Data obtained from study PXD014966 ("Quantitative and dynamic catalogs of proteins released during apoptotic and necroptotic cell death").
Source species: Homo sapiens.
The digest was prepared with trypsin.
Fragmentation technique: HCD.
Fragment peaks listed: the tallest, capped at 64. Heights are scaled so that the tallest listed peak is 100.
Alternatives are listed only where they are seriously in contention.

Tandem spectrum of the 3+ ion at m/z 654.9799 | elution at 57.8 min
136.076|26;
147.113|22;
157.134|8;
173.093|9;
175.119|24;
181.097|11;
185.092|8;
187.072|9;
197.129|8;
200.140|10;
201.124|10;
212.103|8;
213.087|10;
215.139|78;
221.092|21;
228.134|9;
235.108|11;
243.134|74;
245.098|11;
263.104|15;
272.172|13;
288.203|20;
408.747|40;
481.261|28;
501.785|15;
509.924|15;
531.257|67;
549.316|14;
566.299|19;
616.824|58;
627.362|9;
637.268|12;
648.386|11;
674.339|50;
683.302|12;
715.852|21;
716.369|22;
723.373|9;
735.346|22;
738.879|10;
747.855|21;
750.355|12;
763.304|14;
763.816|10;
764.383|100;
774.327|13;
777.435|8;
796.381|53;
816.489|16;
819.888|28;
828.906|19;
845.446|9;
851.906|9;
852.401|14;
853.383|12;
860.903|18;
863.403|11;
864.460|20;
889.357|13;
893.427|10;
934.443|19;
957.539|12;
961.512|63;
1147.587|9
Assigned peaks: 175.119: y1, 215.139: a2, 243.134: b2, 272.172: y2, 408.747: y6²⁺, 531.257: y13³⁺, 566.299: y9²⁺, 616.824: y10²⁺, 674.339: y11²⁺, 715.852: y12-CH4SO²⁺, 747.855: y12²⁺, 764.383: y13-CH4SO²⁺, 796.381: y13²⁺, 816.489: y6, 828.906: y14-CH4SO²⁺, 851.906: y14-H2O²⁺, 852.401: y14-H2O²⁺ M+1, 860.903: y14²⁺
Proposed peptides:
  LEEPM(ox)DTEADLQFRPR | 99%
Elemental formula: C83H131N23O30S; Error: +1.3 ppm; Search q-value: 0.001; Protein match: 26S proteasome non-ATPase regulatory subunit 3 (PSMD3, O43242); Location: 135-150; Measured neutral mass: 1961.918 Da; Specificity: one end was not made by the enzyme; Residues the ladder does not order: L1-E2, E8-D10, L11-R14